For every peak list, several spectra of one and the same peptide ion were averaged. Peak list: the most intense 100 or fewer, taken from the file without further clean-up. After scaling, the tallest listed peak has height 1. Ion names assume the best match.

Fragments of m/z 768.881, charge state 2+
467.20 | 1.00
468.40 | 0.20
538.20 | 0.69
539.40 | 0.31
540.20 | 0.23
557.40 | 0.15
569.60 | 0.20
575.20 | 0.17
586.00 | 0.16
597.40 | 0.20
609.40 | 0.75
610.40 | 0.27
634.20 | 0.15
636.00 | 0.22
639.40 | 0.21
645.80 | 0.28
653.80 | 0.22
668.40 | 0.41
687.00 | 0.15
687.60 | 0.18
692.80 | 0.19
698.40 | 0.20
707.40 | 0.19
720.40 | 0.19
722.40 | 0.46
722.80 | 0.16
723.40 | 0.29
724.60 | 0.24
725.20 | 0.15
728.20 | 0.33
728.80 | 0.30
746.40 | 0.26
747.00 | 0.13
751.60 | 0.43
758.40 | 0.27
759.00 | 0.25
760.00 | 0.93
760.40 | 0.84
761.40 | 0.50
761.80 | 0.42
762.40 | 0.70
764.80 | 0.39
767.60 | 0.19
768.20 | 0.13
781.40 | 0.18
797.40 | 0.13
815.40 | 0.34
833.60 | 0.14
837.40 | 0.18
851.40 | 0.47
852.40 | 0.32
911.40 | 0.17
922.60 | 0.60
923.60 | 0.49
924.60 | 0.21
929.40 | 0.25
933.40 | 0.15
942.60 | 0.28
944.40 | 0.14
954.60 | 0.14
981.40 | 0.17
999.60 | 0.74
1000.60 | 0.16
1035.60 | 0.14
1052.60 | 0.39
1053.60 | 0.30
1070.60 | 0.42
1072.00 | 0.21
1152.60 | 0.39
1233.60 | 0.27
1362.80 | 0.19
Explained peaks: 467.20 -> y3, 760.00 -> precursor-H2O²⁺, 609.40 -> y5, 999.60 -> b10, 538.20 -> y4, 922.60 -> y8, 851.40 -> y7, 722.40 -> y6, 1070.60 -> b11, 1052.60 -> b11-H2O, 1152.60 -> y10, 815.40 -> b8, 852.40 -> y7 M+1, 1053.60 -> b11-H2O M+1, 1233.60 -> b12, 610.40 -> y5 M+1, 597.40 -> b6-H2O, 1362.80 -> b13, 1000.60 -> b10 M+1, 797.40 -> b8-H2O
Putative peptide: LAAETEAEIAAYER
Confidence: 99%
Modified residues: none
Elemental formula: C66H105N17O25
Monoisotopic mass: 1535.7468 Da

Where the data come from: Material from Danio rerio was analysed. Precursors were fragmented using CID. Fragments were measured at unit resolution, so match them within 0.5 m/z.